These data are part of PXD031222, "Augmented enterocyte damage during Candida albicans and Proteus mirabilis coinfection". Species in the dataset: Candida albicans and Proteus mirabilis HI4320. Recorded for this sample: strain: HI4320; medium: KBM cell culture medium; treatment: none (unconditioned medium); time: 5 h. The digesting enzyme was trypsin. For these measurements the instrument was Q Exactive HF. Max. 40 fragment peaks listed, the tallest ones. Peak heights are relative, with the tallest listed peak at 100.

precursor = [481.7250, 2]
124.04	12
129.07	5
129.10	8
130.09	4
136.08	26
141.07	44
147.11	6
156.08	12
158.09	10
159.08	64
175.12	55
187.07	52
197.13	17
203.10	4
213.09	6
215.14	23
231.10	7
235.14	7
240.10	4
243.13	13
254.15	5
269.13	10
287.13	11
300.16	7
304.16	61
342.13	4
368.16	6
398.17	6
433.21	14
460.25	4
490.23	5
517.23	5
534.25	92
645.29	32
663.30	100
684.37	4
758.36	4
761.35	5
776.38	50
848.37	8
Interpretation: GEIETEER (99%)
Formula: C38H63N11O18
Calculated mass: 961.4353 Da
Matched intensity: 75%
Bond coverage: 6 of 7
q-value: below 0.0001
Protein match: ATP synthase subunit beta (atpD, B4F0E7)
Protein positions: 100-107
Residues whose order the peaks leave open: G1-E2
Fragment ions: y1 175.12, y2 304.16, y3 433.21, y4 534.25, y5 663.30, y6 776.38, b2 187.07, b3 300.16, y1-NH3 158.09, y2-NH3 287.13, y4-NH3 517.23, y5-H2O 645.29, a2 159.08, internal ET-CO 203.10, internal ET-H2O 213.09, internal EI-CO 215.14, internal ET 231.10, internal EI 243.13